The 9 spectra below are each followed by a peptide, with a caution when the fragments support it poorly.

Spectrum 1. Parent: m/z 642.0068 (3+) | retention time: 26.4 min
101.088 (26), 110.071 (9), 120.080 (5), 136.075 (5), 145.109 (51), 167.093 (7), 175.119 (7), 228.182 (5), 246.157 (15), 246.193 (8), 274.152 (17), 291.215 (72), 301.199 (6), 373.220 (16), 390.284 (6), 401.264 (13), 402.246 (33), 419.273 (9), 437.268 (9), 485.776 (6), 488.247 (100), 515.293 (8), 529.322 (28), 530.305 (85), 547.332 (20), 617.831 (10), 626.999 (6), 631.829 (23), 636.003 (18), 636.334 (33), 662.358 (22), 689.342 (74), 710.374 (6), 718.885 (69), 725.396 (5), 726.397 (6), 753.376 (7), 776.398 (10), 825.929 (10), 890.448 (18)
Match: (itraq4)-EVDLK(itraq4)D(-h2o)YEDQQK(itraq4) (prob. 85%); (itraq4)-EVDLK(itraq4)DYE(-h2o)DQQK(itraq4) (prob. 5%)
Positional isomers that this scan does not fully resolve.
Chemical formula: C76[13C]9H134N19[15N]3O28
Precursor error: +1.8 ppm
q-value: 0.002
Order not fixed by the main ion series: L4-K5, Y7-E8
What each peak is, taking the likeliest candidate: y1+ = 291.215 | y2+ = 419.273 | y3+ = 547.332 | y4+ = 662.358 | y9++ = 718.885 | y10++ = 776.398 | y11++ = 825.929 | b1+ = 274.152 | b2+ = 373.220 | b3+ = 488.247 | b5++ = 437.268 | b6++ = 485.776 | b8++ = 631.829 | b9++ = 689.342 | b10++ = 753.376 | y2-H2O+ = 401.264 | y2-NH3+ = 402.246 | y3-H2O+ = 529.322 | y3-NH3+ = 530.305 | y9-NH3++ = 710.374 | a1+ = 246.157 | p-H2O+++ = 636.003 | p-NH3+++ = 636.334 | Y immonium = 136.075 | tag ion = 145.109

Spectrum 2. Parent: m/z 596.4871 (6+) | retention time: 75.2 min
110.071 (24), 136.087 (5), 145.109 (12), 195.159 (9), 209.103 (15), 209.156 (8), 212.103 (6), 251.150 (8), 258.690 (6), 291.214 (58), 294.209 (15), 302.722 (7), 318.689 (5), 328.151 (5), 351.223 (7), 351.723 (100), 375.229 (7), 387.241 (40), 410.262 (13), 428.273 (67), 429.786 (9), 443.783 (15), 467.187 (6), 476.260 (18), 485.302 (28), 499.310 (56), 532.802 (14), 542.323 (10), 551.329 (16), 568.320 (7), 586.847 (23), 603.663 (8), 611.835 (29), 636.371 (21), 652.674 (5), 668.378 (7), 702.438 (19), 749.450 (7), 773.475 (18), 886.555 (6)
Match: (itraq4)-K(itraq4)VADALTNAVAHVDDM(ox)PNALSALSDLHAHK(itraq4) via the M+1 peak (prob. 65%); (itraq4)-K(itraq4)VADALTNAVAHVDDMP(ox)NALSALSDLHAHK(itraq4) via the M+1 peak (prob. 30%)
Positional isomers that this scan does not fully resolve.
What each peak is, taking the likeliest candidate: y1+ = 291.214 | y2+ = 428.273 | y3+ = 499.310 | y4+ = 636.371 | y4++ = 318.689 | y5+ = 749.450 | y5++ = 375.229 | y7++ = 476.260 | y8++ = 532.802 | y9++ = 568.320 | y10++ = 611.835 | y11++ = 668.378 | b1++ = 209.156 | b2++ = 258.690 | b3++ = 294.209 | b4+ = 702.438 | b4++ = 351.723 | b5+ = 773.475 | b5++ = 387.241 | b6+ = 886.555 | b6++ = 443.783 | b8++ = 551.329 | b9++ = 586.847 | b15+++ = 603.663 | b16+++ = 652.674 | y2-H2O+ = 410.262 | b7-H2O++ = 485.302 | b8-H2O++ = 542.323 | internal-AH = 209.103 | internal-PN = 212.103 | internal-LH = 251.150 | internal-HVDD = 467.187 | H immonium = 110.071 | tag ion = 145.109

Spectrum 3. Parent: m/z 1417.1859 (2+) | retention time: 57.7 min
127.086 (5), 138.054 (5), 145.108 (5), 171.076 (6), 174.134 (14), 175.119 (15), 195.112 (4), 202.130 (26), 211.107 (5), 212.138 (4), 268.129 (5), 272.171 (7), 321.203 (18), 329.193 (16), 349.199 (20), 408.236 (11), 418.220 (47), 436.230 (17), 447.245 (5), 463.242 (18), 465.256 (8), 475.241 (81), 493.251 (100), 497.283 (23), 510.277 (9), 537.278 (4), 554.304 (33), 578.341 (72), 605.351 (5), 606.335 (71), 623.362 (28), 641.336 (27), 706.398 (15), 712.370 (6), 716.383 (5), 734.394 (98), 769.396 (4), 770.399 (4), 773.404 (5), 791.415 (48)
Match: (itraq4)-GFSGLQGPP(ox)GPP(ox)GSPGEQGPSGASGPAGPR (prob. 20%); (itraq4)-GFSGLQGPP(ox)GPPGSP(ox)GEQGPSGASGPAGPR (prob. 20%); (itraq4)-GFSGLQGPPGPP(ox)GSP(ox)GEQGPSGASGPAGPR (prob. 20%)
Positional isomers that this scan does not fully resolve.
What each peak is, taking the likeliest candidate: y1+ = 175.119 | y2+ = 272.171 | y3+ = 329.193 | y5+ = 497.283 | y6+ = 554.304 | y7+ = 641.336 | y8+ = 712.370 | y9+ = 769.396 | b1+ = 202.130 | b2+ = 349.199 | b3+ = 436.230 | b4+ = 493.251 | b5+ = 606.335 | b6+ = 734.394 | b7+ = 791.415 | y6-NH3+ = 537.278 | b3-H2O+ = 418.220 | b4-H2O+ = 475.241 | b6-H2O+ = 716.383 | b7-H2O+ = 773.404 | a1+ = 174.134 | a2+ = 321.203 | a3+ = 408.236 | a4+ = 465.256 | a5+ = 578.341 | a6+ = 706.398 | internal-P(ox)G = 171.076 | internal-PP(ox) = 211.107 | internal-GPP(ox) = 268.129 | tag ion = 145.108

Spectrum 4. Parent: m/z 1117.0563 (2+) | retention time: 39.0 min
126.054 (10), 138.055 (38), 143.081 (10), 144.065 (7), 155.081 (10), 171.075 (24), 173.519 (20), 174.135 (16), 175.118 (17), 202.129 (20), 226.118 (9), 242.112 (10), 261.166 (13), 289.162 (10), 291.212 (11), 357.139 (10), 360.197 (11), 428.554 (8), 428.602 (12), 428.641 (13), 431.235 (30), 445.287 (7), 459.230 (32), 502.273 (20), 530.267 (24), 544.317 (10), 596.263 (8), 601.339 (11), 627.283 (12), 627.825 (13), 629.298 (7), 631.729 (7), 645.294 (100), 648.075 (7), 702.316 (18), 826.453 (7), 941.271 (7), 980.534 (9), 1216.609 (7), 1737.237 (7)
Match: (itraq4)-GSP(ox)GADGPAGAPGTPGPQGIAGQR (prob. 75%)
What each peak is: y1+ = 175.118 | y3+ = 360.197 | y4+ = 431.235 | y5+ = 544.317 | y6+ = 601.339 | y8+ = 826.453 | b1+ = 202.129 | b2+ = 289.162 | b4+ = 459.230 | b5+ = 530.267 | b6+ = 645.294 | b7+ = 702.316 | b6-H2O+ = 627.283 | a1+ = 174.135 | a2+ = 261.166 | a5+ = 502.273 | internal-P(ox)G-CO = 143.081 | internal-GP = 155.081 | internal-P(ox)G = 171.075 | internal-PQ = 226.118 | internal-P(ox)GA = 242.112 | internal-P(ox)GAD = 357.139

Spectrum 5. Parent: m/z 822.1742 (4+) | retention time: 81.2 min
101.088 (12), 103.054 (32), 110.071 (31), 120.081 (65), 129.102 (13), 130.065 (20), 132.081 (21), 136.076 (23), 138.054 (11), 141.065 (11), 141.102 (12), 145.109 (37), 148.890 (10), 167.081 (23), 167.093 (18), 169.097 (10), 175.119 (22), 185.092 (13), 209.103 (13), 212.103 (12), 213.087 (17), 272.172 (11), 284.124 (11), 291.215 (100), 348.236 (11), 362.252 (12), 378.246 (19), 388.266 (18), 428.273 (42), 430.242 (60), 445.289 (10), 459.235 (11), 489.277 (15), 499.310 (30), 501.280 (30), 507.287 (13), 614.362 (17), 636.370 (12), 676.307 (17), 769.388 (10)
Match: (itraq4)-VADALTN(deam)AVAHVDDMPNALSALSDLHAHK(itraq4) (prob. 70%); (itraq4)-VADALTNAVAHVDDMPN(deam)ALSALSDLHAHK(itraq4) (prob. 5%)
Positional isomers that this scan does not fully resolve.
What each peak is, taking the likeliest candidate: y1+ = 291.215 | y2+ = 428.273 | y3+ = 499.310 | y4+ = 636.370 | b3+ = 430.242 | b4+ = 501.280 | b5+ = 614.362 | b14++ = 769.388 | H immonium = 110.071 | tag ion = 145.109

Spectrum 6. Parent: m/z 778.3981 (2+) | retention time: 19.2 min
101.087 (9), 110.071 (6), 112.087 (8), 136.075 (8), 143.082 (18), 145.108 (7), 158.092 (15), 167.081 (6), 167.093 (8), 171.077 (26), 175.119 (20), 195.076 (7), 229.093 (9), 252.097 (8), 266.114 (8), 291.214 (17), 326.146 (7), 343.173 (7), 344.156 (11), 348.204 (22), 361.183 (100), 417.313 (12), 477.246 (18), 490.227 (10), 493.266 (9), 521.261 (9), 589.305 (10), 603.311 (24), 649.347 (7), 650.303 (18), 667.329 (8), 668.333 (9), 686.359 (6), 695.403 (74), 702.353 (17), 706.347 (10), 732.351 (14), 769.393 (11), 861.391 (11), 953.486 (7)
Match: (itraq4)-K(itraq4)YDEELEE(cam)R (prob. 75%)
What each peak is: y1+ = 175.119 | y2+ = 361.183 | y3+ = 490.227 | y4+ = 603.311 | y5+ = 732.351 | y6+ = 861.391 | b1+ = 417.313 | b3+ = 695.403 | b5+ = 953.486 | b5++ = 477.246 | y1-NH3+ = 158.092 | y2-H2O+ = 343.173 | y2-NH3+ = 344.156 | b7-H2O++ = 589.305 | p-H2O++ = 769.393 | R-NH3 immonium = 112.087 | Y immonium = 136.075 | tag ion = 145.108

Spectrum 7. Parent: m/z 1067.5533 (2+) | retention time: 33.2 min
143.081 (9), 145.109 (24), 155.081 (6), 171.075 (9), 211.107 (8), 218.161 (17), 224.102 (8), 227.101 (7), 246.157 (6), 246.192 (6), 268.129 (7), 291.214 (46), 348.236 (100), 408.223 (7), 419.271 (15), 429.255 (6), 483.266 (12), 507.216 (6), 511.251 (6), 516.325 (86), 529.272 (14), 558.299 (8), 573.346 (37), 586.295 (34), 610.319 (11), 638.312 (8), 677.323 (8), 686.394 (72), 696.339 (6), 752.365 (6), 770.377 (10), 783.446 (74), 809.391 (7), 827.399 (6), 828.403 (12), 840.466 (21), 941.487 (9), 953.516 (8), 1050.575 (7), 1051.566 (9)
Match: (itraq4)-TGP(ox)P(ox)GPSGISGPP(ox)GPP(ox)GPAGK(itraq4) (prob. 70%)
What each peak is: y1+ = 291.214 | y2+ = 348.236 | y3+ = 419.271 | y4+ = 516.325 | y5+ = 573.346 | y6+ = 686.394 | y7+ = 783.446 | y8+ = 840.466 | y9+ = 953.516 | y10+ = 1050.575 | b1+ = 246.157 | b4+ = 529.272 | b5+ = 586.295 | b7+ = 770.377 | b8+ = 827.399 | b7-H2O+ = 752.365 | b8-H2O+ = 809.391 | a1+ = 218.161 | a5+ = 558.299 | internal-GP(ox)-CO = 143.081 | internal-GP = 155.081 | internal-GP(ox) = 171.075 | internal-PP(ox) = 211.107 | internal-P(ox)P(ox) = 227.101 | internal-P(ox)GP = 268.129 | tag ion = 145.109

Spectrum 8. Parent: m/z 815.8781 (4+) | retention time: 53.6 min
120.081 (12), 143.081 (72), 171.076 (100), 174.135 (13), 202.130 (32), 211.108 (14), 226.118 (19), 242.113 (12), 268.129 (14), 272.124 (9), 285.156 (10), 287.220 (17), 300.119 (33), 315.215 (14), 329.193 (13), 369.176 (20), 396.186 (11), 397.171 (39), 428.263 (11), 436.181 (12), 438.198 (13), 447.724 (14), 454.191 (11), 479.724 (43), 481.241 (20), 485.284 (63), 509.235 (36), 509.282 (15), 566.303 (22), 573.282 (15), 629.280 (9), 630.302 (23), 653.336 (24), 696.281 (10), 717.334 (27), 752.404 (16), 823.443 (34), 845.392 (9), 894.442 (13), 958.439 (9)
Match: (itraq4)-GLP(ox)GPP(ox)GAP(ox)GPQGFQGPP(ox)GEP(ox)GEP(ox)GASGPM(ox)GPR (prob. 30%)
What each peak is: y3+ = 329.193 | y5+ = 573.282 | y6+ = 630.302 | y7+ = 717.334 | y9+ = 845.392 | y10+ = 958.439 | y10++ = 479.724 | y13++ = 629.280 | b1+ = 202.130 | b2+ = 315.215 | b3+ = 428.263 | b4+ = 485.284 | b7+ = 752.404 | b8+ = 823.443 | y5-CH4SO+ = 509.282 | y6-CH4SO+ = 566.303 | y7-CH4SO+ = 653.336 | y10-CH4SO+ = 894.442 | y10-CH4SO++ = 447.724 | a1+ = 174.135 | a2+ = 287.220 | internal-P(ox)GA = 242.113 | internal-P(ox)GP = 268.129 | internal-P(ox)GE = 300.119 | internal-P(ox)GPQ = 396.186 | internal-PP(ox)GE = 397.171 | internal-P(ox)GPP(ox)G = 438.198 | internal-P(ox)GPP(ox)GA = 509.235 | F immonium = 120.081

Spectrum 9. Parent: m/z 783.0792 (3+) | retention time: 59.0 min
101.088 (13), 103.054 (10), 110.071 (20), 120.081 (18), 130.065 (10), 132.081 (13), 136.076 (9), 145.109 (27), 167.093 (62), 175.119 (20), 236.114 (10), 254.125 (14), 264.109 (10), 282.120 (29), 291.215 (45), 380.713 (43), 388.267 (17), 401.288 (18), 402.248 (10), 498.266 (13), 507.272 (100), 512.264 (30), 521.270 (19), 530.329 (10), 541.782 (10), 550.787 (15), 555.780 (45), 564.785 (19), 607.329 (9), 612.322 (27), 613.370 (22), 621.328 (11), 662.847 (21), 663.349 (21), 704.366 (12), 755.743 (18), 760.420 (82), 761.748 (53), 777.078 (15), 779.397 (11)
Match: (itraq4)-NNK(itraq4)DSH(cam)SLTTNIM(ox)EILR (prob. 75%)
What each peak is: y1+ = 175.119 | y3+ = 401.288 | y4+ = 530.329 | b4+ = 760.420 | b4++ = 380.713 | b6++ = 521.270 | b7++ = 564.785 | b8++ = 621.328 | b11++ = 779.397 | y5-CH4SO+ = 613.370 | b6-H2O++ = 512.264 | b7-H2O++ = 555.780 | b8-H2O++ = 612.322 | b9-H2O++ = 662.847 | p-CH4SO+++ = 761.748 | p-H2O+++ = 777.078 | internal-SH(cam)-CO = 254.125 | internal-SH(cam)-H2O = 264.109 | internal-SH(cam) = 282.120 | H immonium = 110.071 | tag ion = 145.109 | b9-H2O++ 13C = 663.349

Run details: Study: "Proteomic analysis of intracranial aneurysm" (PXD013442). Species: Homo sapiens. Pooled tissue disrupted in liquid nitrogen, lysed in 0.5% SDS/100 mM TEAB, BCA assay; serum pooled and depleted with MARS-14 column; iTRAQ labelling; LC-MS/MS on LTQ Orbitrap. Sample details: material: brain vessel tissue; groups in itraq mix: control and three intracranial aneurysm subgroups (pooled). The digesting enzyme was trypsin. The measurements used LTQ Orbitrap as the mass spectrometer and HCD for fragmentation.